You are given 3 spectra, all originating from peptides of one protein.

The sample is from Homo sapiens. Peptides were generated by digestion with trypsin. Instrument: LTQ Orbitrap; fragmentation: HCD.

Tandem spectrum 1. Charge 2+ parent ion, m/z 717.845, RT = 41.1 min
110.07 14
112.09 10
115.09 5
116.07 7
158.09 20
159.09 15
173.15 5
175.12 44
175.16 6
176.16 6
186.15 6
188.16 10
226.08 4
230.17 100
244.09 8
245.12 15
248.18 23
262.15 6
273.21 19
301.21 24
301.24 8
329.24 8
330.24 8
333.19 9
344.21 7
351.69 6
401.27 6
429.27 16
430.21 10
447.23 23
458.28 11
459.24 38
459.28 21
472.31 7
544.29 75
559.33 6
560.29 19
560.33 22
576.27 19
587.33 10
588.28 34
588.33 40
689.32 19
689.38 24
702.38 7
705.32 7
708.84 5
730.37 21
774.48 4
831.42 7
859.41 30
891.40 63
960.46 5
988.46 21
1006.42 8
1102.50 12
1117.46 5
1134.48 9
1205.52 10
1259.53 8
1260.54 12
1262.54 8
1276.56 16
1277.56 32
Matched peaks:
y1 +R: 175.12
y2 +S: 262.15
y3 +A: 333.19
y4 +N: 447.23
y5 +E: 576.27
y6 +E: 705.32
y7 +W: 891.40
y8 +D: 1006.42
y9 +Q: 1134.48
b1 +(+229.16)-A: 301.21
b2 +Q: 429.27
b3 +D: 544.29
b4 +W: 730.37
b5 +E: 859.41
b6 +E: 988.46
b7 +N: 1102.50
y1-NH3: 158.09
y2-NH3: 245.12
y4-NH3: 430.21
y9-NH3: 1117.46
a1: 273.21
a2: 401.27
a4: 702.38
a5: 831.42
a6: 960.46
precursor-H2O^2: 708.84
int QD: 244.09
Imm-R-NH3: 112.09
Imm-W: 159.09
intact tag: 230.17
Peptide matches:
- (+229.16)-AQDWEENASR: 99%

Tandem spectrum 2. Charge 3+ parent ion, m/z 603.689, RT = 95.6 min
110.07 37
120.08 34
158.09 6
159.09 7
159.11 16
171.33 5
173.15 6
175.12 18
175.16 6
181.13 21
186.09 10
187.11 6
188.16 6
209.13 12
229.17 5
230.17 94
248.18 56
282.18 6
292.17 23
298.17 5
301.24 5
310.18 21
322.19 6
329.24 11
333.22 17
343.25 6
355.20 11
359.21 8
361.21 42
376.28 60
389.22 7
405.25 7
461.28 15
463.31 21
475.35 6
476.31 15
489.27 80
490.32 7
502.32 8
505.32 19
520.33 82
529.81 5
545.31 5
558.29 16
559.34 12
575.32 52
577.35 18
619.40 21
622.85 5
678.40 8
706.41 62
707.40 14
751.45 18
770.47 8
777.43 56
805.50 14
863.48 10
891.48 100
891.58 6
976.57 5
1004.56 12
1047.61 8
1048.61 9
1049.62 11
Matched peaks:
y1 +K(+229.16): 376.28
y2 +S: 463.31
y3 +G: 520.33
y4 +V: 619.40
y6 +VS: 805.50
b1 +(+229.16)-V: 329.24
b2 +F: 476.31
b3 +T: 577.35
b5 +EA: 777.43
b6 +N: 891.48
b7 +L: 1004.56
y3-H2O: 502.32
a1: 301.24
a6: 863.48
a7: 976.57
int AN-CO: 158.09
int VS-CO: 159.11
int AN: 186.09
int VS: 187.11
Imm-F: 120.08
intact tag: 230.17
Peptide matches:
- (+229.16)-VFTEANLVSVGSK(+229.16): 99%

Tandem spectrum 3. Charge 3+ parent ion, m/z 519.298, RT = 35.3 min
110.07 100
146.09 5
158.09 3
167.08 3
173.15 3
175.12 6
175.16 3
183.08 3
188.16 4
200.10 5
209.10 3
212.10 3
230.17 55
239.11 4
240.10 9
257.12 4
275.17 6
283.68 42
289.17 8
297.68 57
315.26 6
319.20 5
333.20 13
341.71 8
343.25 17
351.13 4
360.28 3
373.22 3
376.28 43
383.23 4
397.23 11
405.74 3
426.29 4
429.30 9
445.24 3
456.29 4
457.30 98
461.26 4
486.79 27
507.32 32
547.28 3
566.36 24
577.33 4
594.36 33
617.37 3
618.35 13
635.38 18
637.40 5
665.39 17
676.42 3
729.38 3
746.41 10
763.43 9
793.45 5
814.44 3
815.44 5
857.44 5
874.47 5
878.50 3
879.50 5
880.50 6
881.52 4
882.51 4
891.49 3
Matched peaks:
y1 +K(+229.16): 376.28
y2 +M: 507.32
y3 +Q: 635.38
y4 +Q: 763.43
y5 +Q: 891.49
b1 +(+229.16)-L: 343.25
b2 +N: 457.30
b3 +H: 594.36
b3^2: 297.68
b4 +A: 665.39
b4^2: 333.20
b5 +Q: 793.45
b5^2: 397.23
b6^2 +Q: 461.26
y3-H2O: 617.37
y3-NH3: 618.35
y4-NH3: 746.41
y5-NH3: 874.47
b3-NH3: 577.33
b3-NH3^2: 289.17
a1: 315.26
a2: 429.30
a3: 566.36
a4: 637.40
int AQ: 200.10
int HA: 209.10
int QQ: 257.12
Imm-H: 110.07
intact tag: 230.17
Peptide matches:
- (+229.16)-LNHAQQQMK(+229.16): 99%

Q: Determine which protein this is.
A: Midasin (MDN1, Q9NU22).